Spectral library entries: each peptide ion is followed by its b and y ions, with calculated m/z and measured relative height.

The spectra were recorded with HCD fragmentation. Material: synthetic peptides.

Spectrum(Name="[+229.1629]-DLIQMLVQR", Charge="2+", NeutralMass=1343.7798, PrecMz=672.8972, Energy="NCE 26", peaks=[(175.1190,999,"y1"),(303.1775,222,"y2"),(345.1971,888,"b1"),(402.2459,222,"y3"),(458.2812,555,"b2"),(515.3300,222,"y4"),(571.3653,777,"b3"),(646.3705,333,"y5"),(699.4238,555,"b4"),(774.4291,777,"y6"),(830.4644,666,"b5"),(887.5131,555,"y7"),(943.5484,888,"b6"),(1000.5972,888,"y8"),(1042.6168,888,"b7"),(1170.6754,666,"b8")])

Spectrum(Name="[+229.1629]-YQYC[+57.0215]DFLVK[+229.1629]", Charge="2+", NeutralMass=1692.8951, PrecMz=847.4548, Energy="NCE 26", peaks=[(376.2757,839,"y1"),(393.2336,400,"b1"),(475.3441,280,"y2"),(521.2921,300,"b2"),(588.4282,160,"y3"),(684.3555,200,"b3"),(735.4966,999,"y4"),(844.3861,120,"b4"),(850.5236,100,"y5"),(959.4130,969,"b5"),(1010.5542,190,"y6"),(1106.4814,110,"b6"),(1173.6176,240,"y7"),(1219.5656,320,"b7"),(1301.6761,270,"y8"),(1318.6339,579,"b8")])

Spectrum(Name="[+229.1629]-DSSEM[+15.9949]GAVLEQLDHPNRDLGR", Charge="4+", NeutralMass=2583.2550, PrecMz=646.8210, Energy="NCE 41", peaks=[(175.1190,140,"y1"),(232.1404,30,"y2"),(345.2245,350,"y3"),(365.7014,10,"y6^2+"),(414.2278,120,"y7^2+"),(432.2292,100,"b2"),(460.2514,50,"y4"),(482.7572,999,"y8^2+"),(519.2612,210,"b3"),(540.2707,30,"y9^2+"),(596.8127,50,"y10^2+"),(597.3150,20,"y16^3+"),(648.3038,509,"b4"),(660.8420,120,"y11^2+"),(725.3633,200,"y12^2+"),(781.9053,230,"y13^2+"),(795.3392,50,"b5"),(827.4482,30,"y7"),(831.4395,160,"y14^2+"),(852.3607,180,"b6"),(866.9581,30,"y15^2+"),(895.4688,70,"y16^2+"),(923.3978,150,"b7"),(964.5071,30,"y8"),(1022.4662,30,"b8")])

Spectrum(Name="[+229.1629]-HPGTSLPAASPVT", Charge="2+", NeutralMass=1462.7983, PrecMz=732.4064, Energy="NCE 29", peaks=[(110.0706,120,"Imm-H"),(219.1339,60,"y2"),(316.1867,999,"y3"),(367.2291,380,"b1"),(403.2187,310,"y4"),(411.7372,280,"b6^2+"),(460.2636,80,"b7^2+"),(495.7821,480,"b8^2+"),(531.3007,390,"b9^2+"),(574.8167,440,"b10^2+"),(623.3431,260,"b11^2+"),(642.3457,270,"y7"),(672.8773,220,"b12^2+"),(709.3831,160,"b5"),(822.4671,829,"b6"),(990.5570,150,"b8"),(1061.5941,370,"b9"),(1148.6261,659,"b10")])

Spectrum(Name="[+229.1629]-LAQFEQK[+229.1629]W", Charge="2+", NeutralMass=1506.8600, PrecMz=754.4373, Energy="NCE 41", peaks=[(343.2543,999,"b1"),(414.2914,779,"b2"),(542.3500,879,"b3"),(562.3550,430,"y2"),(652.3923,40,"b7^2+"),(689.4184,330,"b4"),(690.4136,430,"y3"),(818.4610,400,"b5"),(819.4562,380,"y4"),(946.5195,200,"b6"),(966.5247,170,"y5"),(1094.5833,50,"y6"),(1165.6204,170,"y7")])

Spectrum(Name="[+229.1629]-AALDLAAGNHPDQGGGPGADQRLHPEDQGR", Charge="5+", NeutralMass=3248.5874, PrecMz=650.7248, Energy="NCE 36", peaks=[(175.1190,120,"y1"),(232.1404,30,"y2"),(301.2073,110,"b1"),(351.1643,90,"y6^2+"),(360.1990,380,"y3"),(372.2444,230,"b2"),(475.2259,110,"y4"),(476.2358,20,"y8^2+"),(485.3285,170,"b3"),(525.9256,20,"y14^3+"),(554.2863,20,"y9^2+"),(582.3221,20,"b10^2+"),(600.3555,999,"b4"),(604.2686,90,"y5"),(618.3156,290,"y10^2+"),(675.8291,20,"y11^2+"),(688.3620,30,"b12^2+"),(696.3265,20,"y20^3+"),(701.3213,220,"y6"),(711.3477,20,"y12^2+"),(713.4395,210,"b5"),(739.8584,90,"y13^2+"),(752.3913,20,"b13^2+"),(780.9020,10,"b14^2+"),(784.4766,100,"b6"),(788.3848,80,"y14^2+"),(809.4128,10,"b15^2+"),(816.8955,20,"y15^2+"),(837.9235,20,"b16^2+"),(838.3802,70,"y7"),(845.4062,40,"y16^2+"),(846.3923,20,"y25^3+"),(855.5137,40,"b7"),(873.9169,60,"y17^2+"),(912.5352,30,"b8"),(937.9462,60,"y18^2+"),(951.4643,50,"y8"),(995.4597,40,"y19^2+"),(1026.5781,90,"b9"),(1043.9861,120,"y20^2+"),(1235.6239,10,"y10")])